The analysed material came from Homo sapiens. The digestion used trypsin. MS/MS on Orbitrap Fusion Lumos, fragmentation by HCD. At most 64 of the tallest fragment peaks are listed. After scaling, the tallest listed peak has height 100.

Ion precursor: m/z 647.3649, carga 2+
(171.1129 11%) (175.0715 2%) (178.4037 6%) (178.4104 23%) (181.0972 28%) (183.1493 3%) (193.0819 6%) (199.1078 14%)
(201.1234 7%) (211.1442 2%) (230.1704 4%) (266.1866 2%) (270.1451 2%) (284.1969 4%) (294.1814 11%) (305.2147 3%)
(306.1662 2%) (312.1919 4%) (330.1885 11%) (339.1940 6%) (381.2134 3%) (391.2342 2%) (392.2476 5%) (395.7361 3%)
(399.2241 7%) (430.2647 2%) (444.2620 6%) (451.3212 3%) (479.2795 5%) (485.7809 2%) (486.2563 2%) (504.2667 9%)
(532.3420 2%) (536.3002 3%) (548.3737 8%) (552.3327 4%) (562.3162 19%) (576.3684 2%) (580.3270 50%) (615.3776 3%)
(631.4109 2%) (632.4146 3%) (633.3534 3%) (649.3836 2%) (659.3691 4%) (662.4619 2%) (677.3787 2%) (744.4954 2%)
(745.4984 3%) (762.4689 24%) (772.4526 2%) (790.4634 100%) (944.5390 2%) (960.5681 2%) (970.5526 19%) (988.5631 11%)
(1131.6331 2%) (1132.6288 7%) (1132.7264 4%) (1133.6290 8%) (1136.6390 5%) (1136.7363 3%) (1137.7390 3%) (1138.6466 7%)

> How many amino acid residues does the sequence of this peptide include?
A total of 10 residues.

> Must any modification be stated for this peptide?
Yes. To be listed: a TMTpro tag on the N-terminus.

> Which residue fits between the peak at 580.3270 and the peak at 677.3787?
The step is 97.0517; proline (P) has residue mass 97.0528 and matches it.

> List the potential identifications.
(+304.21)-SSTPLPTISS, 99%

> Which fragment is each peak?
int(TP-CO) = 171.1129, y2-H2O = 175.0715, int(TP-H2O) = 181.0972, int(PL-CO) = 183.1493, y2 = 193.0819, int(TP) = 199.1078, int(IS) = 201.1234, int(PL) = 211.1442, int(TPL-H2O) = 294.1814, cleaved tag = 305.2147, y3 = 306.1662, int(TPL) = 312.1919, b1 = 392.2476, int(STPL) = 399.2241, b2 = 479.2795, y5-H2O = 486.2563, y5 = 504.2667, a3 = 552.3327, b3-H2O = 562.3162, b3 = 580.3270, a4 = 649.3836, b4-H2O = 659.3691, b4 = 677.3787, a5 = 762.4689, b5-H2O = 772.4526, b5 = 790.4634, a7 = 960.5681, b7-H2O = 970.5526, b7 = 988.5631

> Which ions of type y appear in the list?
y2, y3 and y5.

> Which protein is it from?
Lamina-associated polypeptide 2, isoform alpha (TMPO, P42166), residues 158 to 167.

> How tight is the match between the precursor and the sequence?
By calculation the m/z is 647.3647, which means an error of +0.3 ppm.

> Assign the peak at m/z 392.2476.
The annotation at m/z 392.2476 is b1, which stands for the first residue (S), charge 1+.